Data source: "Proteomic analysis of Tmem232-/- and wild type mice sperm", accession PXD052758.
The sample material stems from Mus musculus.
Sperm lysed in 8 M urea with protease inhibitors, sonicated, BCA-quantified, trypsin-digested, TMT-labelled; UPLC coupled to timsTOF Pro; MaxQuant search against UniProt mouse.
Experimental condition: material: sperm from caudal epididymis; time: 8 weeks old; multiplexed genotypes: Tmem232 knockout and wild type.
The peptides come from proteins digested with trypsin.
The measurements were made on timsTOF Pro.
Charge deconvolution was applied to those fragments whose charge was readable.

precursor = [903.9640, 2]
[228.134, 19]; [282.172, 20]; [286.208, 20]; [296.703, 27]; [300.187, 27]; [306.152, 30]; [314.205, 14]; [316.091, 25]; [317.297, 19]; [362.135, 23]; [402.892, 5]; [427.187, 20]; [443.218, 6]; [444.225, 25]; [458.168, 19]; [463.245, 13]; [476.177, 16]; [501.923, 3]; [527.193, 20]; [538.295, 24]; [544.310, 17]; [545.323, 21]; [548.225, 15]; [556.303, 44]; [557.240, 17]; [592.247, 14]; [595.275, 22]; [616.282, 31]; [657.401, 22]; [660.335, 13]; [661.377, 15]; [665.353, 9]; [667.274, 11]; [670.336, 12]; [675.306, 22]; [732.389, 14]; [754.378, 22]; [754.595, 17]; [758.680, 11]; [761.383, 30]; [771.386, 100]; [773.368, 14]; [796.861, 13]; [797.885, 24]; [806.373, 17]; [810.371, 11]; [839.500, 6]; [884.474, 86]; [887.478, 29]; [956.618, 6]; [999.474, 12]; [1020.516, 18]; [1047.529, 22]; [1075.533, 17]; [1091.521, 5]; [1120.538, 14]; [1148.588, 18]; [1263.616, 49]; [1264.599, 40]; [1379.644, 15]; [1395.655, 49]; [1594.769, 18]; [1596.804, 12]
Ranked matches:
#1 VISLMDTYLTNLHMR: confident, 99%
Molecular formula: C79H131N21O23S2
Calculated mass: 1805.9168 Da
Matched intensity: 34%
Bond coverage: 10 of 14
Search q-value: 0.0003
Order taken from the database: V1-I2, L4-M5, H13-R15
Identified fragments: 300.187 b3 | 314.205 internal-ISL | 443.218 y3 | 544.310 b5 | 556.303 y4 | 670.336 y5 | 754.378 y12^2 | 771.386 y6 | 797.885 y13^2 | 884.474 y7 | 1047.529 y8 | 1148.588 y9 | 1263.616 y10 | 1594.769 y13